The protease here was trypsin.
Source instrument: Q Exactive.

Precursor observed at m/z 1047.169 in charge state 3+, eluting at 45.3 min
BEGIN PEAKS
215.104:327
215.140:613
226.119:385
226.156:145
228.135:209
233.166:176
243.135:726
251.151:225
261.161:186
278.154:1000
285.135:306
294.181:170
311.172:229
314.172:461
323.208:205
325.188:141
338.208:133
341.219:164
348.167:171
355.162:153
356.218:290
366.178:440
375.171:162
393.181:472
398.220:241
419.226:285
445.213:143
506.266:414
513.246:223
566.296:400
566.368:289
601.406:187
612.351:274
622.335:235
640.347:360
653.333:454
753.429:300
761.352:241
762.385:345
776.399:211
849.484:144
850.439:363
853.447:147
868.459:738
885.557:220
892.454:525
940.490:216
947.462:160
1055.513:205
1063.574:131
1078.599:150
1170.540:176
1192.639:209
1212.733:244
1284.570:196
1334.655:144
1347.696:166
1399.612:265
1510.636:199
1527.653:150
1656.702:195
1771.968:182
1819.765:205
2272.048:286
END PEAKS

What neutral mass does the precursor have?
Evaluating 3 × (m/z − 1.00728) gives 3138.485 Da.

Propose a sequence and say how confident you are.
ELLFHLDPLNKYEQDNDDSSLFLDMK, secure, 99%

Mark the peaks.
y2+	278.154
y3+	393.181
y4+	506.266
y5+	653.333
y7+	853.447
y8+	940.490
y9+	1055.513
y10+	1170.540
y11+	1284.570
y12+	1399.612
y13+	1527.653
y14+	1656.702
y15+	1819.765
y19+	2272.048
b2+	243.135
b3+	356.218
b5+	640.347
b6+	753.429
b7+	868.459
b9+	1078.599
b10+	1192.639
y3-H2O+	375.171
y13-NH3+	1510.636
b3-H2O+	338.208
b5-H2O+	622.335
b7-H2O+	850.439
a2+	215.140
a5+	612.351
int(LN)	228.135
int(LF-CO)	233.166
int(HL)	251.151
int(LF)	261.161
int(FH)	285.135
int(PLN)	325.188
int(HLD)	366.178
int(LFH)	398.220
int(FHLD)	513.246

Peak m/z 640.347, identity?
m/z 640.347 represents b5+, namely the first 5 residues (ELLFH), charge 1+.

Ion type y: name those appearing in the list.
y2, y3, y4, y5, y7, y8, y9, y10, y11, y12, y13, y14, y15 and y19.

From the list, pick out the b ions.
b2, b3, b5, b6, b7, b9 and b10.

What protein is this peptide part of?
Uncharacterized protein (PF3D7_1363600, A0A5K1K954), residues 29 to 54.